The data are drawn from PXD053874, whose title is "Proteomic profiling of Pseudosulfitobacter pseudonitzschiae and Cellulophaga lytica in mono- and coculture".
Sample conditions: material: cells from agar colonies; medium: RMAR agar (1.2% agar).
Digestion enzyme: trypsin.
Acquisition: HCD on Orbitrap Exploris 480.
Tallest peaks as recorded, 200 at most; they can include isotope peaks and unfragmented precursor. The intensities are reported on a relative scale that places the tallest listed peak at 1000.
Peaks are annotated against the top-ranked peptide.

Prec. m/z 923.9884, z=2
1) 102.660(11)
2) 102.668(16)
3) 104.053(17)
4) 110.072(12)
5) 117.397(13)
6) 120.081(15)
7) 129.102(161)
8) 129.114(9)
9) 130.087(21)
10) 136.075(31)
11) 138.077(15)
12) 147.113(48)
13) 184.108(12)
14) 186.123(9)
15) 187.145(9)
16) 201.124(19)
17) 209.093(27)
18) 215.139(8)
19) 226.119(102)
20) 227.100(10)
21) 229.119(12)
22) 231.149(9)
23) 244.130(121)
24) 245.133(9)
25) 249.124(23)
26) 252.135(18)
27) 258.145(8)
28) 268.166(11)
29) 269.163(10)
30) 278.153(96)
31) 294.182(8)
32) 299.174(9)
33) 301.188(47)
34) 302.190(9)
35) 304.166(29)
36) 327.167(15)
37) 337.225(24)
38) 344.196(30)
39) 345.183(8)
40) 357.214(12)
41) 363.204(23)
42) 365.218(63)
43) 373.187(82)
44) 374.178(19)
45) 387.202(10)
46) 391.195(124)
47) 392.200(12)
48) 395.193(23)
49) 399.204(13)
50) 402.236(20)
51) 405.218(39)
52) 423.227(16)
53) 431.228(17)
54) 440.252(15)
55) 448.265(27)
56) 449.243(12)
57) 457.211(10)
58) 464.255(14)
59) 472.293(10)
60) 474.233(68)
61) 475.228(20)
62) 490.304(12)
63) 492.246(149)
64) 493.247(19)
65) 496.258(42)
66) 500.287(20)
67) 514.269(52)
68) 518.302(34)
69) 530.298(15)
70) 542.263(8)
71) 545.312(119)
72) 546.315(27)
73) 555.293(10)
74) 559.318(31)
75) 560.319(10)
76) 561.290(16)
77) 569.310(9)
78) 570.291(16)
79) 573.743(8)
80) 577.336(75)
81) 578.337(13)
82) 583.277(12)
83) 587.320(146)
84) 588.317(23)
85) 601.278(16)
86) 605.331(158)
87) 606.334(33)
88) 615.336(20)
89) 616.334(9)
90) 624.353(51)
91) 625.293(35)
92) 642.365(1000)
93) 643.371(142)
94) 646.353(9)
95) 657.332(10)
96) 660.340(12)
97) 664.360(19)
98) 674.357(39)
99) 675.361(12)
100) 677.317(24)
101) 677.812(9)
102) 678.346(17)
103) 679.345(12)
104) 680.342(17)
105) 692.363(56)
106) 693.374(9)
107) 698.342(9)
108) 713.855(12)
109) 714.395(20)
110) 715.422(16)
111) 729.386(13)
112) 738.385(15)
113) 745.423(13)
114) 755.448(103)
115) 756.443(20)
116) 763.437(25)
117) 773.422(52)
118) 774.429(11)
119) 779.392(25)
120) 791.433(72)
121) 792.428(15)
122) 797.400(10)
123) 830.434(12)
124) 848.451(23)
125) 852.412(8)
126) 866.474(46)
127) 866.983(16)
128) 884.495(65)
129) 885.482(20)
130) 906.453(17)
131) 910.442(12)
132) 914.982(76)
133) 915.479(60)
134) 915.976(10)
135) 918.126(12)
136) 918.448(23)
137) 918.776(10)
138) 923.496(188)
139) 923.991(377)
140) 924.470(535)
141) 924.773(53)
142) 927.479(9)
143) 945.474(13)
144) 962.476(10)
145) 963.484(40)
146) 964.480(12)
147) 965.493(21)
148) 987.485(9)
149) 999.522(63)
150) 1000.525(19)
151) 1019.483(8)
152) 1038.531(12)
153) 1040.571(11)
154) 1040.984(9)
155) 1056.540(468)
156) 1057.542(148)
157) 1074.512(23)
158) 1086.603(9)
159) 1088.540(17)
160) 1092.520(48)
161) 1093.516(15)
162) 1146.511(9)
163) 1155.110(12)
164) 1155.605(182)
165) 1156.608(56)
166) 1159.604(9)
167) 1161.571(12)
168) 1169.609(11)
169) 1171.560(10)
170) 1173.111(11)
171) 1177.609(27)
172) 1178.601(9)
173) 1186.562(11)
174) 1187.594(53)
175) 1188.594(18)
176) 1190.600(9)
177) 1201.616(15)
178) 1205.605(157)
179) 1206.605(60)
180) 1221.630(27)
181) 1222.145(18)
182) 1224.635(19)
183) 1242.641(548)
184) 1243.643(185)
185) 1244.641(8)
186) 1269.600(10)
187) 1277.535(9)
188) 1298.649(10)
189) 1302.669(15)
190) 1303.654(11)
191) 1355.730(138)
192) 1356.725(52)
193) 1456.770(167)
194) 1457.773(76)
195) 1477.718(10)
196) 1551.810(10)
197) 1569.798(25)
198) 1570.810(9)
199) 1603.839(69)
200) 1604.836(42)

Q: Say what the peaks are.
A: 147.113 y1 +K, 278.153 y2 +M, 448.265 y4 +GI, 545.312 y5 +P, 642.365 y6 +P, 755.448 y7 +L, 884.495 y8 +E, 999.522 y9 +D, 1056.540 y10 +G, 1155.605 y11 +V, 1242.641 y12 +S, 1355.730 y13 +I, 1456.770 y14 +T, 1603.839 y15 +F, 866.474 y16^2 +K, 244.130 b2 +DK, 391.195 b3 +F, 492.246 b4 +T, 605.331 b5 +I, 692.363 b6 +S, 791.433 b7 +V, 848.451 b8 +G, 963.484 b9 +D, 1092.520 b10 +E, 1205.605 b11 +L, 1302.669 b12 +P, 129.102 y1-H2O, 130.087 y1-NH3, 431.228 y4-NH3, 1038.531 y10-H2O, 569.310 y11-H2O^2, 1224.635 y12-H2O, 226.119 b2-H2O, 227.100 b2-NH3, 373.187 b3-H2O, 474.233 b4-H2O, 587.320 b5-H2O, 674.357 b6-H2O, 773.422 b7-H2O, 830.434 b8-H2O, 945.474 b9-H2O, 1074.512 b10-H2O, 1187.594 b11-H2O, 1551.810 b15-H2O, 363.204 a3, 577.336 a5, 763.437 a7, 1177.609 a11, 914.982 prec-H2O^2, 923.991 prec^2, 187.145 internal TI-CO, 201.124 internal IS, 215.139 internal TI, 245.133 internal IM, 249.124 internal FT, 252.135 internal PPG, 268.166 internal PGI, 357.214 internal ISVG, 365.218 internal LPPG, 399.204 internal PGIM, 449.243 internal FTIS, 490.304 internal KFTI, 496.258 internal PPGIM, 104.053 immonium M, 120.081 immonium F, 392.200 b3 M+1, 493.247 b4 M+1, 546.315 y5 M+1, 578.337 a5 M+1, 588.317 b5-H2O M+1, 606.334 b5 M+1, 643.371 y6 M+1, 675.361 b6-H2O M+1, 774.429 b7-H2O M+1, 866.983 y16^2 M+1, 915.479 prec-H2O^2 M+1, 915.976 prec-H2O^2 M+2, 964.480 b9 M+1, 1000.525 y9 M+1, 1057.542 y10 M+1, 1093.516 b10 M+1, 1156.608 y11 M+1, 1188.594 b11-H2O M+1, 1206.605 b11 M+1, 1243.643 y12 M+1, 1244.641 y12 M+2, 1356.725 y13 M+1, 1457.773 y14 M+1, 1604.836 y15 M+1

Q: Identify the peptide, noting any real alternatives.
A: DKFTISVGDELPPGIMK (very high)